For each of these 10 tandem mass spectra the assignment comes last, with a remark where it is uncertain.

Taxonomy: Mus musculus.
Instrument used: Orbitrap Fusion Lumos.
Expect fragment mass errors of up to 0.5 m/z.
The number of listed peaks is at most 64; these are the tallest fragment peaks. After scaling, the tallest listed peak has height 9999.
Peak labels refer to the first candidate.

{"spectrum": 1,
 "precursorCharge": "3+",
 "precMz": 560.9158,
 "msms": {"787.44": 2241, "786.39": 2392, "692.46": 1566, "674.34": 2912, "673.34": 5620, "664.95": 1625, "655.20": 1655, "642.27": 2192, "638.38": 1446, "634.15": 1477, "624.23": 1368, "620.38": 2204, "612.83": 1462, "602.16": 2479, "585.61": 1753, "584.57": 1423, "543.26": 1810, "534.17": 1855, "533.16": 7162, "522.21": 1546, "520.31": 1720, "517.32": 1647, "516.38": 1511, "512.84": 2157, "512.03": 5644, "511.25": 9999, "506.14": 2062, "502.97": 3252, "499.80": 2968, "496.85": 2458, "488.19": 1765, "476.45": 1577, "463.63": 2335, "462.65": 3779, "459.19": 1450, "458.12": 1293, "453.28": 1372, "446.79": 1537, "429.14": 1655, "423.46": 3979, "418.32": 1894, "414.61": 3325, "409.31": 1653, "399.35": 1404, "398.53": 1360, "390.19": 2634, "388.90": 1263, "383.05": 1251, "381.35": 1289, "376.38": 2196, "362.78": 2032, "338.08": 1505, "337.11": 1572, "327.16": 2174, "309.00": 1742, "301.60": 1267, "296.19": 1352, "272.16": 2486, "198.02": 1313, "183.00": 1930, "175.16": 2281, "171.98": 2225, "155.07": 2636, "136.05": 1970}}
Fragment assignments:
  175.16 y1
  533.16 y5
  511.25 y9^2
  399.35 b9^2
  673.34 y7-98
  327.16 b4-17
  534.17 y5 isotope
  674.34 y7-98 isotope
Candidates, best first: {"QAGSASASHLAS(+79.97)PSSSR": 0.95}
Molecular formula: C63H106N23O29P | Monoisotopic mass: 1679.7264 Da | Explained intensity: 23% | Order taken from the database: Q1-S8, L10-S12, P13-S16

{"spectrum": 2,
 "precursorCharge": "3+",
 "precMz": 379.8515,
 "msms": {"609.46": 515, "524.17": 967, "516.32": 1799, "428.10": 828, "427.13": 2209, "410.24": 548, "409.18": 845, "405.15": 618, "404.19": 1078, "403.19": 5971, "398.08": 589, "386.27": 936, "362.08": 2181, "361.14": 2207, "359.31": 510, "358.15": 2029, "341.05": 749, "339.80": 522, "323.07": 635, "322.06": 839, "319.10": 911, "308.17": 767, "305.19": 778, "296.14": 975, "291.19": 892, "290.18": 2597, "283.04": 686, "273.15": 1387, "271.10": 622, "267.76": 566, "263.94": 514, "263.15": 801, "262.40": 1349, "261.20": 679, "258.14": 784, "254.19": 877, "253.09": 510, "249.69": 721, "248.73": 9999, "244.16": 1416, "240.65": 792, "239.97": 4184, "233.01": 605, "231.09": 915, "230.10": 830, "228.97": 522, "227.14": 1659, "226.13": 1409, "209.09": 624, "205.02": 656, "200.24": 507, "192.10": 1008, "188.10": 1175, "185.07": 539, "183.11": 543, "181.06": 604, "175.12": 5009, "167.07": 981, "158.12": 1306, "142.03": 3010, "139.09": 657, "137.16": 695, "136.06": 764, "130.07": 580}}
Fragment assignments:
  175.12 y1
  290.18 y2
  403.19 y3
  516.32 y4
  244.16 b2
  358.15 b3
  158.12 y1-17
  273.15 y2-17
  226.13 b2-18
  227.14 b2-17
  254.19 b4-18^2
  319.10 b6-98^2
  359.31 b3 isotope
  404.19 y3 isotope
Candidates, best first: {"SRNS(+79.97)PLLDR": 0.99}
Molecular formula: C43H77N16O18P | Monoisotopic mass: 1136.5339 Da | Explained intensity: 33% | Order taken from the database: S1-R2, S4-P5

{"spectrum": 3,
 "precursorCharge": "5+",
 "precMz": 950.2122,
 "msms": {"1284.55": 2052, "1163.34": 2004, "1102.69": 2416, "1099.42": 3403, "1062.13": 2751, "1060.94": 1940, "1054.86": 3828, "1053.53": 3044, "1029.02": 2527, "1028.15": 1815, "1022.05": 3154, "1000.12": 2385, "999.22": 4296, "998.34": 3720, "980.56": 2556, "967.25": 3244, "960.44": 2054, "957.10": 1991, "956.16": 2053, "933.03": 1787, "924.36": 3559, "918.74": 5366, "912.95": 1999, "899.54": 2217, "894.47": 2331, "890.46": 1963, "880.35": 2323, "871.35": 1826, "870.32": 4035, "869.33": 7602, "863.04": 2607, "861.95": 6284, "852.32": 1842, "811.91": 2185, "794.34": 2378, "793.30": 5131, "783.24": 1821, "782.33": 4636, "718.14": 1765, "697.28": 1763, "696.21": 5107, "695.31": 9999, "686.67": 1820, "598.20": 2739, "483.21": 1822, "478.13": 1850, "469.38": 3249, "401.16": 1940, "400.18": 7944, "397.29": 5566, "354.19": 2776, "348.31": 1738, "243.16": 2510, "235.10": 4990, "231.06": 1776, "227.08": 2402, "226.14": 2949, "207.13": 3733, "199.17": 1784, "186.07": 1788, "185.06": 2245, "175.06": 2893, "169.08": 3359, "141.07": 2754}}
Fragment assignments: -
Candidates, best first: unidentified

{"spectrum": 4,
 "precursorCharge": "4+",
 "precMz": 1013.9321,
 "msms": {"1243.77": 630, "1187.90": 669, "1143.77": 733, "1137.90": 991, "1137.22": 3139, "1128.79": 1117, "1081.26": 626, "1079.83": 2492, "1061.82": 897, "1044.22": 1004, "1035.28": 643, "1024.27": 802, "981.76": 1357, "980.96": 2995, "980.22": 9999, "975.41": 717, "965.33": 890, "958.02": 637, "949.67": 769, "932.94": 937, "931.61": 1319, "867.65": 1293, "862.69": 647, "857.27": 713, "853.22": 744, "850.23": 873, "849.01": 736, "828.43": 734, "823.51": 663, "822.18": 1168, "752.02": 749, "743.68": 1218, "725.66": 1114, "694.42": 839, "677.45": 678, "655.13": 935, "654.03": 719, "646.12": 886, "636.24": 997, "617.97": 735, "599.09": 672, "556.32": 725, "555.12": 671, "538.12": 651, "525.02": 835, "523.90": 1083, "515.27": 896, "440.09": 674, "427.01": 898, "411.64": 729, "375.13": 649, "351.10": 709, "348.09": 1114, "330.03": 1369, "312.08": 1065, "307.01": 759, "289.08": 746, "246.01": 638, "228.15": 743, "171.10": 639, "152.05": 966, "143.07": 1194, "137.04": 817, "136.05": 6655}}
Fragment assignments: -
Candidates, best first: no peptide assigned

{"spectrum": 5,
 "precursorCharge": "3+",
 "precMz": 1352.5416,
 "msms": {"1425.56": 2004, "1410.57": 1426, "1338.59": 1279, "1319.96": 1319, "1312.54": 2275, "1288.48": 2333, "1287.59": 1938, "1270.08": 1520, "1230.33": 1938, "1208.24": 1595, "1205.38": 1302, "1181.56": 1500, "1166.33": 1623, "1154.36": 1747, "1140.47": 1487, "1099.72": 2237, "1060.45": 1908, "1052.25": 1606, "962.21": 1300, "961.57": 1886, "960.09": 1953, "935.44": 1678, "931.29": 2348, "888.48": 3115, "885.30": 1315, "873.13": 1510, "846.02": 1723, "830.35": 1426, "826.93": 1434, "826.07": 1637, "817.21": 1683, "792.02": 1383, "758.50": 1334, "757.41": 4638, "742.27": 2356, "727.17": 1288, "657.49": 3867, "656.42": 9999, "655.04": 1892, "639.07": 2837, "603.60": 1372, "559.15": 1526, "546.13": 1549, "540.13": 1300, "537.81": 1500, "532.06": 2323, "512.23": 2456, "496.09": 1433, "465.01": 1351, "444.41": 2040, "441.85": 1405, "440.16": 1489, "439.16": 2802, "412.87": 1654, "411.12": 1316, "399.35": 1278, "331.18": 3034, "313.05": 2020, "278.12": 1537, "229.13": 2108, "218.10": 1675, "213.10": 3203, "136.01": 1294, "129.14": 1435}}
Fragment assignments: -
Candidates, best first: none found

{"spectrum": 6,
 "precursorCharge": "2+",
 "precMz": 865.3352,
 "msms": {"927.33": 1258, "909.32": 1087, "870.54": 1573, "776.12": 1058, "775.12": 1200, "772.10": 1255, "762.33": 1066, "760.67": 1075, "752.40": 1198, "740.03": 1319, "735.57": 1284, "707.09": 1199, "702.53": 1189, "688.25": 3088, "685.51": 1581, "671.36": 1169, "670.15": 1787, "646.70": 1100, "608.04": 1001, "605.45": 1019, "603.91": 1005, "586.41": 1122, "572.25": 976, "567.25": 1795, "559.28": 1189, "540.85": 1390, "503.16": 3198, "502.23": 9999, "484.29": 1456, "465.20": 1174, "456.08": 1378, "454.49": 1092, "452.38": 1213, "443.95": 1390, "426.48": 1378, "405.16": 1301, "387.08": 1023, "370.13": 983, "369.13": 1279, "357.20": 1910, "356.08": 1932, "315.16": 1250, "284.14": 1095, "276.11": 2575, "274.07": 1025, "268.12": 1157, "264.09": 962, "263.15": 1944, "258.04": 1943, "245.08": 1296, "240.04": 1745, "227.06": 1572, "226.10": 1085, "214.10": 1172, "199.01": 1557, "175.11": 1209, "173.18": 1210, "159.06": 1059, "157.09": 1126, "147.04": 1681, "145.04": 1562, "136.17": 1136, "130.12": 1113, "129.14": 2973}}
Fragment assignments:
  175.11 y1
  456.08 y4
  559.28 y5
  927.33 y9
  688.25 b6
  157.09 y1-18
  214.10 y2-18
  502.23 b4-18
  670.15 b6-18 or y13^2
  136.17 immonium Y
  503.16 b4-18 isotope
Candidates, best first: {"LNYEAPDGSGS(+79.97)CHSGR": 0.45, "LNYEAPDGS(+79.97)GSCHSGR": 0.45, "TAS(+79.97)DSDEQQWPEEK": 0.05}

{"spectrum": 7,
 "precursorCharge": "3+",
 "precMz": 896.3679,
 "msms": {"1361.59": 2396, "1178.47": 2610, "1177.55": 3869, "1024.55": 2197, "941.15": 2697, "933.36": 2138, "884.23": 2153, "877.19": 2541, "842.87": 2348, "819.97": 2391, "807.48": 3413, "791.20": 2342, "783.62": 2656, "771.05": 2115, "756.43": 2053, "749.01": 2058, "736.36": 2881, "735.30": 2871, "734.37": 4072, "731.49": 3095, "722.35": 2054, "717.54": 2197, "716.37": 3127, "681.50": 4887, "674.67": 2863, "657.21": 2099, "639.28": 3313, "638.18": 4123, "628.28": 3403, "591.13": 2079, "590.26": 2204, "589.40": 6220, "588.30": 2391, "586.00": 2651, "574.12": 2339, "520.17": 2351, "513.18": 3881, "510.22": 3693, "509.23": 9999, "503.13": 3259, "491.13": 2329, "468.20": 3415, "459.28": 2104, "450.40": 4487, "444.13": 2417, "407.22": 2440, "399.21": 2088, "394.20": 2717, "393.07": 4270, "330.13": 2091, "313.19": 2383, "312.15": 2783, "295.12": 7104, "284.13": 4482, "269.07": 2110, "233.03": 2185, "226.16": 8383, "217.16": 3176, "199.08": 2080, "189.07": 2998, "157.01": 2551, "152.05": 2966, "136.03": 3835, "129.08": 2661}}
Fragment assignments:
  284.13 y2
  509.23 y4
  734.37 y6
  638.18 y10^2
  842.87 y14^2
  217.16 b2
  330.13 b3
  129.08 y1-18
  716.37 y6-18
  459.28 y8-98^2
  1177.55 y10-98
  1361.59 y12-98
  199.08 b2-18
  312.15 b3-18
  399.21 b4-98
  513.18 b5-98
  189.07 a2
  681.50 y12-98^2 or y11^2
  136.03 immonium Y
  510.22 y4 isotope
Candidates, best first: {"DTLS(+79.97)NPQS(+79.97)PQPSPYNS(+79.97)PKPQHK": 0.90, "DTLSNPQS(+79.97)PQPS(+79.97)PYNS(+79.97)PKPQHK": 0.05}
Molecular formula: C106H166N31O45P3 | Monoisotopic mass: 2686.0867 Da | Explained intensity: 35% | Order taken from the database: D1-T2, S4-S8, P9-S12, P13-S16, P17-K18, P19-Q20, H21-K22

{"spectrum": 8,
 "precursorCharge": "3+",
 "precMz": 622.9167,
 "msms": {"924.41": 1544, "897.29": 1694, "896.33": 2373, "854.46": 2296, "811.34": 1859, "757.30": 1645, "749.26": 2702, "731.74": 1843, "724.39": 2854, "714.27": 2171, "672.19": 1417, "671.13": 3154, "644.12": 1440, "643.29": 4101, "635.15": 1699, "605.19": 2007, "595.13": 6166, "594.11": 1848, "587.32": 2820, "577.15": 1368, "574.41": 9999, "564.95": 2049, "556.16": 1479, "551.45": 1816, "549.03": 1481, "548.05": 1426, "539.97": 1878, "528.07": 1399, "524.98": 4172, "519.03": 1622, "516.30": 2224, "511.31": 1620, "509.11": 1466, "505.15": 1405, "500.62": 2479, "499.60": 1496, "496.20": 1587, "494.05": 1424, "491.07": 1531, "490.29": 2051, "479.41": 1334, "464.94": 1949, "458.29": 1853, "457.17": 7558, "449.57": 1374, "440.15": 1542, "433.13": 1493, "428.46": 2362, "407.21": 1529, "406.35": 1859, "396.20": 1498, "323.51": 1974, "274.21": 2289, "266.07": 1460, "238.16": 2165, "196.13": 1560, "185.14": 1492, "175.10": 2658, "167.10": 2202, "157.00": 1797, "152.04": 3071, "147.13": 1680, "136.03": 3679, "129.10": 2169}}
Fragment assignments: -
Candidates, best first: unidentified

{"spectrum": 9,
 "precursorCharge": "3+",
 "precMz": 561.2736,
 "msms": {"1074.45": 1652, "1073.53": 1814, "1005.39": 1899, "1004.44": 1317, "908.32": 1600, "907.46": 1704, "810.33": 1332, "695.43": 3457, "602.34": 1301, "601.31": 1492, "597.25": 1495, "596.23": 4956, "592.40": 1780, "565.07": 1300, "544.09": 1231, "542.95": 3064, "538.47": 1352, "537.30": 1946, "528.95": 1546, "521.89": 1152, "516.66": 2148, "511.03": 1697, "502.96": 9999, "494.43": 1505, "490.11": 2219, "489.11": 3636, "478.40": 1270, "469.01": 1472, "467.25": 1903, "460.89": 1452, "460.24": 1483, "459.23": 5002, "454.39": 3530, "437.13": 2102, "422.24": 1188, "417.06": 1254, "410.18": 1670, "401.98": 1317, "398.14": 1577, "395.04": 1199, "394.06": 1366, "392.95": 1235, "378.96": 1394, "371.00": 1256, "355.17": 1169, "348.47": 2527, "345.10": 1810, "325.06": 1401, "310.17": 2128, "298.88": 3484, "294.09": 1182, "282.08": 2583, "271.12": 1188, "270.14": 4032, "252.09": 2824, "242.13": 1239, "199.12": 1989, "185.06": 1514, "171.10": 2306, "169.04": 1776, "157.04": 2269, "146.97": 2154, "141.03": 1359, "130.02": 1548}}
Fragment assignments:
  345.10 y3
  459.23 y4
  596.23 y5
  298.88 y5^2
  695.43 y6
  810.33 y7
  907.46 y8
  454.39 y8^2
  199.12 b2
  270.14 b3
  494.43 b9^2
  1073.53 y10-98
  537.30 y10-98^2
  601.31 y11-98^2
  252.09 b3-18
  171.10 a2
  242.13 a3
  355.17 a4
  460.24 y4 isotope
  597.25 y5 isotope
Candidates, best first: {"TPALQPS(+79.97)PDVHNGLR": 0.99}
Molecular formula: C69H113N22O25P | Monoisotopic mass: 1680.7985 Da | Explained intensity: 37% | Order taken from the database: T1-P2, L4-S7, G13-R15

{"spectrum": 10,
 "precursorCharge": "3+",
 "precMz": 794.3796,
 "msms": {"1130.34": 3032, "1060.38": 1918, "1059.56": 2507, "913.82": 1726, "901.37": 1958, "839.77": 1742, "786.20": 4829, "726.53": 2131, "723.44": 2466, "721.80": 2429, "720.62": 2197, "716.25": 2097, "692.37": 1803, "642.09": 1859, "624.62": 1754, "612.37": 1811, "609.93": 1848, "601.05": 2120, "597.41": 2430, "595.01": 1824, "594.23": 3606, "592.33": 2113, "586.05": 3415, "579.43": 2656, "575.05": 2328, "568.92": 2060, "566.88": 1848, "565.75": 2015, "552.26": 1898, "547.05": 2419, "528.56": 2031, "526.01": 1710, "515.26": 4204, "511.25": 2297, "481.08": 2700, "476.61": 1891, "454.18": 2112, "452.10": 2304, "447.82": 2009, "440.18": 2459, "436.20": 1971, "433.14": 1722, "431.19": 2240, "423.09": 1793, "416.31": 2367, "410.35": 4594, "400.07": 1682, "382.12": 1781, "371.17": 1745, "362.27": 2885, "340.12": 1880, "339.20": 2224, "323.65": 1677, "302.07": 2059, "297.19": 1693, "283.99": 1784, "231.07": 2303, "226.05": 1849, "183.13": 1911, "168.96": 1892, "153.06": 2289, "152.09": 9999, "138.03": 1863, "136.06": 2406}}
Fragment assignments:
  152.09 y2^2
  416.31 y3
  515.26 y4
  586.05 y5
  786.20 y7
  901.37 y8
  1059.56 y10
  1130.34 y11
  565.75 y11^2
  168.96 b2-98
  410.35 b4-98
  594.23 b6-98
  723.44 b7-98
  1060.38 y10 isotope
Candidates, best first: {"VS(+79.97)LQALEAETEAGTDAEAVIQR": 0.98}
Molecular formula: C96H162N27O41P | Monoisotopic mass: 2380.1159 Da | Explained intensity: 32% | Order taken from the database: V1-E11, G13-T14, A16-E17, Q21-R22